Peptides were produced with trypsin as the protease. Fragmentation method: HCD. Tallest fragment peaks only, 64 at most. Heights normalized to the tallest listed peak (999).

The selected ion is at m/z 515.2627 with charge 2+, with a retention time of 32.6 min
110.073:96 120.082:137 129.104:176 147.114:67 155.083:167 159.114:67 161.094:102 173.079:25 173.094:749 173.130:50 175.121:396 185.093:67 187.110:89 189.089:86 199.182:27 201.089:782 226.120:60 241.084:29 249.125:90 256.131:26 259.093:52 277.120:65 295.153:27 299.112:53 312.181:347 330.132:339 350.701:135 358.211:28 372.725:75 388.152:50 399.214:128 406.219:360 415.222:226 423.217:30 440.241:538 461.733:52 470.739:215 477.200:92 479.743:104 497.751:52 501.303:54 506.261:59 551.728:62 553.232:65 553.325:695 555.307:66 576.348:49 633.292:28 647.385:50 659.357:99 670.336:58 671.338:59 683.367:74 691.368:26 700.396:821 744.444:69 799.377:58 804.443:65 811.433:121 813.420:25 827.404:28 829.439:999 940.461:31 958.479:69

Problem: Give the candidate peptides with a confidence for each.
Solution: AQ[Deamidated]EFLQHR
Confidence: 99%

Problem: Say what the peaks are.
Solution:
829.439	y6
700.396	y5
201.089	b2
173.094	a2
553.325	y4
440.241	y3
175.121	y1
406.219	y6-H2O²⁺
312.181	y2
330.132	b3
415.222	y6²⁺
470.739	y7-H2O²⁺
120.082	imm(F)
350.701	y5²⁺
811.433	y6-H2O
479.743	y7²⁺
110.073	imm(H)
477.200	b4
249.125	int. EF-CO
683.367	y5-NH3
958.479	y7
277.120	int. EF
506.261	prec-H2O²⁺
259.093	int. Q[Deamidated]E
423.217	y3-NH3
241.084	int. Q[Deamidated]E-H2O
295.153	y2-NH3

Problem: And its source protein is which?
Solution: Actin-related protein 8 (ACTR8, Q9H981), residues 547 to 554.

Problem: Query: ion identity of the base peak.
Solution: m/z 829.439 is identified as y6, representing the last 6 residues (EFLQHR), charge 1+.

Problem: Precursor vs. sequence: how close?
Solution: Expected m/z 515.2592; deviation +6.7 ppm.